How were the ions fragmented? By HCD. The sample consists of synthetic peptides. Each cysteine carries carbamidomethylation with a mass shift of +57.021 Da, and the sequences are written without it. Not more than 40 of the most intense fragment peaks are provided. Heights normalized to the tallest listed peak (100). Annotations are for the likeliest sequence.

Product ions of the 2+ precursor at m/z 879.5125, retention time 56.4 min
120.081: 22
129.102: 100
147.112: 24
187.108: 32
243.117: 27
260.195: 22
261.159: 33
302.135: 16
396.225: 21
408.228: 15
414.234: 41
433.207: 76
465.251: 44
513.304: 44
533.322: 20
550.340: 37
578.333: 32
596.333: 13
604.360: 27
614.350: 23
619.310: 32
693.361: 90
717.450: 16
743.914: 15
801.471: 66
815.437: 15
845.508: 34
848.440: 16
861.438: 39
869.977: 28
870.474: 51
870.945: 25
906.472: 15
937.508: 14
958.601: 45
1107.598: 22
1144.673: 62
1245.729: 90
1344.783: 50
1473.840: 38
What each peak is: {"129.102": "a2", "1245.729": "y11", "801.471": "y14^2+", "1144.673": "y10", "1344.783": "y12", "958.601": "y9", "513.304": "b5", "414.234": "b4", "1473.840": "y13", "845.508": "y8", "187.108": "int SV", "604.360": "y6", "147.112": "y1", "614.350": "b6", "260.195": "y2", "396.225": "b4-H2O", "533.322": "y5", "717.450": "y7", "596.333": "b6-H2O"}
Best hit: GVKEVTWLQIASSVLK
Estimated probability: 99%
Mods: none
Elemental formula: C81H136N20O23
Residues whose order the peaks leave open: G1-V2, S12-V14